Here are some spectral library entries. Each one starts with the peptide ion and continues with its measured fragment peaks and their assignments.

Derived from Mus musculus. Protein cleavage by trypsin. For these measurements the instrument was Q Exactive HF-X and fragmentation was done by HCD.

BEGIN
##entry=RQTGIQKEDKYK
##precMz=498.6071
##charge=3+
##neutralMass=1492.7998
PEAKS
110.072: 74
129.103: 100 y1-H2O
130.087: 22 y1-NH3
137.116: 21
147.113: 28 y1
156.077: 65
214.826: 18
240.135: 15
264.146: 12
275.126: 38
292.139: 31
293.137: 14
310.176: 13 y2
314.151: 20
315.203: 12
352.661: 8
371.241: 9
394.173: 12
443.236: 45 b4
490.238: 41
528.326: 18 a5
556.322: 43 b5
566.259: 10
567.251: 19
592.822: 9 b10++
627.296: 39
665.341: 13 b11-H2O++
682.337: 20 y5
684.378: 21 b6
703.318: 8
704.312: 16
740.382: 5
780.353: 6
792.422: 4 y6-H2O
810.446: 18 y6
827.405: 15
840.372: 9
858.398: 8
921.473: 4 y7-NH3
END
Conf.: firm, 99%

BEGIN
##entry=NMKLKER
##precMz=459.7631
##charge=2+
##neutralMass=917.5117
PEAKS
70.066: 15
72.081: 11
84.045: 5 imm E-H2O
84.082: 29 imm K-NH3
86.097: 36 imm L/I
129.102: 100
147.113: 10
170.093: 29
175.119: 38 y1
199.181: 13
209.104: 13
216.135: 7
218.096: 24 a2
234.145: 45
246.090: 9 b2
272.172: 34
304.163: 6 y2
328.709: 4 y5-NH3++
337.221: 18 y5++
340.133: 3
386.199: 3
451.252: 27 precursor-NH3++
502.781: 6
545.341: 45 y4
558.298: 6
566.802: 15
567.304: 31
622.828: 3
630.853: 4
631.352: 23
673.436: 33 y5
710.351: 5
804.491: 2
END
Conf.: good, 95%

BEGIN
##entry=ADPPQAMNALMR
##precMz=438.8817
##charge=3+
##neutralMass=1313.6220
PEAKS
91.055: 2
98.060: 8
99.056: 2
104.053: 36 imm M
120.081: 68
129.102: 100
143.118: 47
161.092: 33
175.119: 60 y1
201.123: 12
207.112: 27
225.098: 29
226.120: 18
235.106: 14
295.048: 12
306.160: 19 y2
323.171: 9
333.188: 23
338.182: 18
341.146: 10
394.209: 15
404.225: 27
419.244: 14 y3
428.785: 11
450.282: 24
490.279: 12 y4
493.314: 10
541.358: 35
560.722: 20
563.367: 16
588.814: 15
597.900: 19
604.324: 19 y5
634.403: 31
655.414: 14
690.933: 9
705.440: 26
739.459: 27
796.484: 11
806.401: 8 y7
818.361: 6
836.480: 10
895.348: 5
907.590: 1
917.438: 1 y8-NH3
934.459: 4 y8
935.446: 1
947.516: 3
964.540: 3
1031.533: 4
1032.508: 2
1062.534: 2
1079.565: 2
1176.617: 4
END
Conf.: firm, 99%